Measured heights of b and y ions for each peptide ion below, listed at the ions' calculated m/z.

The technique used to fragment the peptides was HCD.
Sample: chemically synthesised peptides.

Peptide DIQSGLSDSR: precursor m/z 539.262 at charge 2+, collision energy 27
175.119 2 y1; 229.118 50 b2; 262.151 41 y2; 289.151 1 y5^2; 317.661 1 y6^2; 357.177 31 b3; 377.178 12 y3; 425.207 38 y8^2; 444.209 9 b4; 464.210 50 y4;
481.749 2 y9^2; 501.230 3 b5; 577.294 14 y5; 614.314 2 b6; 634.315 46 y6; 721.348 100 y7; 849.406 48 y8

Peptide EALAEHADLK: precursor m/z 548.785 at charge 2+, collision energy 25
147.113 26 y1; 201.087 18 b2; 260.197 100 y2; 314.171 10 b3; 375.224 7 y3; 385.208 4 b4; 392.203 4 y7^2; 446.261 6 y4; 448.745 25 y8^2; 484.264 10 y9^2;
514.251 3 b5; 583.320 18 y5; 651.310 4 b6; 712.362 17 y6; 722.347 4 b7; 783.400 26 y7; 837.374 74 b8; 896.484 15 y8; 950.458 24 b9

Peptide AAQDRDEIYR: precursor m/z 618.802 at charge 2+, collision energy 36
136.074 41 Imm-Y; 143.081 23 b2; 175.119 100 y1; 271.140 4 b3; 338.182 28 y2; 386.167 3 b4; 393.672 4 b7^2; 426.222 96 y6^2; 451.266 37 y3; 483.736 8 y7^2;
542.268 8 b5; 547.765 5 y8^2; 580.309 52 y4; 583.283 9 y9^2; 657.295 41 b6; 695.336 30 y5; 786.338 79 b7; 899.422 45 b8; 1062.485 23 b9

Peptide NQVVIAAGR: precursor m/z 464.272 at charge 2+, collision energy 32
175.119 5 y1; 232.140 4 y2; 243.109 68 b2; 303.178 8 y3; 342.177 29 b3; 374.215 30 y4; 441.246 2 b4; 487.299 55 y5; 586.367 100 y6; 685.436 78 y7

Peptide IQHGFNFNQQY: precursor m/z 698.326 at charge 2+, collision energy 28
182.081 81 y1; 242.150 24 b2; 310.140 54 y2; 379.209 27 b3; 438.198 13 y3; 479.730 35 b8^2; 543.759 89 b9^2; 583.299 40 b5; 607.789 34 b10^2; 697.342 42 b6;
844.410 86 b7; 958.453 82 b8; 1086.512 100 b9; 1154.501 14 y9

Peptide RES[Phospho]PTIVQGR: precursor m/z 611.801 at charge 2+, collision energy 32
175.119 8 y1; 232.140 4 y2; 286.151 16 b2; 360.199 5 y3; 453.149 8 b3; 459.267 9 y4; 673.399 2 y6; 764.334 2 b6; 770.452 100 y7; 863.402 3 b7;
937.450 2 y8; 991.461 2 b8; 1048.482 1 b9

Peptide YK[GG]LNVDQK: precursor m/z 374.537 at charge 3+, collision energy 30
136.074 100 Imm-Y; 147.113 25 y1; 275.171 46 y2; 390.198 53 y3; 406.208 12 b2; 489.267 26 y4; 519.293 15 b3; 603.310 21 y5; 633.336 7 b4; 716.394 22 y6

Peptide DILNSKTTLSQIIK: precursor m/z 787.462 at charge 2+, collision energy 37
147.113 47 y1; 229.118 100 b2; 260.197 35 y2; 342.202 19 b3; 373.281 10 y3; 456.245 6 b4; 501.340 8 y4; 543.277 8 b5; 588.372 21 y5; 616.864 3 y11^2;
701.456 8 y6; 772.420 10 b7; 802.503 18 y7; 873.468 5 b8; 903.551 39 y8; 986.552 3 b9; 1031.646 16 y9; 1073.584 5 b10; 1118.678 16 y10; 1201.642 6 b11;
1232.721 16 y11

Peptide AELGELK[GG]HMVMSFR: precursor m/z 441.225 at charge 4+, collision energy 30
175.119 9 y1; 201.087 55 b2; 205.113 1 y3^2; 270.634 2 y4^2; 314.171 3 b3; 322.187 8 y2; 409.219 41 y3; 454.217 17 y7^2; 464.569 7 y10^3; 483.576 7 y11^3;
521.271 8 y12^3; 540.260 64 y4; 575.286 31 y8^2; 631.828 27 y9^2; 639.328 42 y5; 696.350 40 y10^2; 724.860 100 y11^2; 770.369 29 y6; 907.428 38 y7